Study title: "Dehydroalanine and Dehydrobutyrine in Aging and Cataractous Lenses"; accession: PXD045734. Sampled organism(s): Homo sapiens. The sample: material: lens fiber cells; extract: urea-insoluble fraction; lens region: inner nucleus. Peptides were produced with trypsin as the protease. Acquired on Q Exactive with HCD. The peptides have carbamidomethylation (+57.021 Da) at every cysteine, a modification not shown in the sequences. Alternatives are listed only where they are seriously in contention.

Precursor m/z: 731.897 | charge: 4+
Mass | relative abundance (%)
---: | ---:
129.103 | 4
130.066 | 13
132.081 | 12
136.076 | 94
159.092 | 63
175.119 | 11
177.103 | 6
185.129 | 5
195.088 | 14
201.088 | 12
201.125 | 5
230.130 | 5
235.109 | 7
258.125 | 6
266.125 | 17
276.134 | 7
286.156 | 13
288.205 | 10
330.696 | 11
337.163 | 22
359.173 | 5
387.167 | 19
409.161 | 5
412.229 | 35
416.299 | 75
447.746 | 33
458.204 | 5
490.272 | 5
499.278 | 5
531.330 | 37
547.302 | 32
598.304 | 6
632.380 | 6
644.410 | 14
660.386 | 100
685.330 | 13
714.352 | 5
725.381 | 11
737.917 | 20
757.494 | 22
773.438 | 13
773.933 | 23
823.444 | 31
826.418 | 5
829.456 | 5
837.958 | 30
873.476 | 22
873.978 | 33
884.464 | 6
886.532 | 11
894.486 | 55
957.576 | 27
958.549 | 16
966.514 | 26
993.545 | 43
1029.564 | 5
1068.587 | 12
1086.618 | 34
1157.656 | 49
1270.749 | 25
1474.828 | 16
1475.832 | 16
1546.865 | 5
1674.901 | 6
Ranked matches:
1. GHAAPILYAVWAEAGFLAEAELLN[Deamidated]LRK	0.99
PTMs: deamidation on N24 | Molecular formula: C137H210N34O37 | Explained intensity: 87% | Cleavages seen: 21 of 26 | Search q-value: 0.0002 | Protein match: Transketolase (TKT, P29401) | Measured neutral mass: 2923.559 Da
Identified fragments: {"y1-H2O": 129.103, "immonium Y": 136.076, "immonium W": 159.092, "int. LA": 185.129, "b2": 195.088, "int. AE": 201.088, "int. WA-CO": 230.130, "int. YA": 235.109, "int. WA": 258.125, "b3": 266.125, "int. AGF": 276.134, "int. VW": 286.156, "b7 2+": 330.696, "b4": 337.163, "int. WAE": 387.167, "b8 2+": 412.229, "y3": 416.299, "b9 2+": 447.746, "int. WAEA": 458.204, "y4": 531.330, "b6": 547.302, "y5": 644.410, "b7": 660.386, "y13 2+": 737.917, "y6": 757.494, "y14 2+": 773.438, "y14 2+ isotope": 773.933, "b8": 823.444, "y15 2+": 837.958, "y16 2+": 873.476, "y16 2+ isotope": 873.978, "b17 2+": 884.464, "y7": 886.532, "b9": 894.486, "y8": 957.576, "y17 2+": 966.514, "b10": 993.545, "y9": 1086.618, "y10": 1157.656, "y11": 1270.749, "y13": 1474.828, "y13 isotope": 1475.832, "y15": 1674.901}